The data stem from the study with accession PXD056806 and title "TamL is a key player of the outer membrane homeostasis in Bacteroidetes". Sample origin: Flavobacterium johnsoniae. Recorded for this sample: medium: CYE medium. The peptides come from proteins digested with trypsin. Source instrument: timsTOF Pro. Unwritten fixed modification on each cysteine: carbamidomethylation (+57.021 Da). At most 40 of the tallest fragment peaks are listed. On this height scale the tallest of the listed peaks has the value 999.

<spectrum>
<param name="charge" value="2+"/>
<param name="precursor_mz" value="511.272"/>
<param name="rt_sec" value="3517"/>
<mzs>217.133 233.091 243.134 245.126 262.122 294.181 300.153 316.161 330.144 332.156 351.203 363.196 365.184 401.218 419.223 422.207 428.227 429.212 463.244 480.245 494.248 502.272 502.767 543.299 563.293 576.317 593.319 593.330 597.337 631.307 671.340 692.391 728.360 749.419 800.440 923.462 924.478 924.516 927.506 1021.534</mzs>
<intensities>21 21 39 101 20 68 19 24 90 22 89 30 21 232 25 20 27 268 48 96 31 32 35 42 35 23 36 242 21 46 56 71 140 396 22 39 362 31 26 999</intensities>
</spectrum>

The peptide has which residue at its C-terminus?
K, that is, lysine.

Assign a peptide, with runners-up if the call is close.
1) PMISLEFGK (prob. 0.90)

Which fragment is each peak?
y3 at 351.20, a4 at 401.22, b4 at 429.21, y4 at 480.25, precursor-18^2+ at 502.27, precursor-17^2+ at 502.77, y5 at 593.33, b6 at 671.34, y8 at 924.48, precursor at 1021.53

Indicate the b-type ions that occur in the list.
b4 and b6.

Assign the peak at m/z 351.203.
The peak at m/z 351.203 comes from y3, that is, the last 3 residues (FGK), charge 1+.

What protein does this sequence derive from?
Porin (BKM63_01895, A0A1J7BZD3), residues 337 to 345; it is shared, with other genes numbering 1.

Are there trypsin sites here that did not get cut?
Zero missed sites.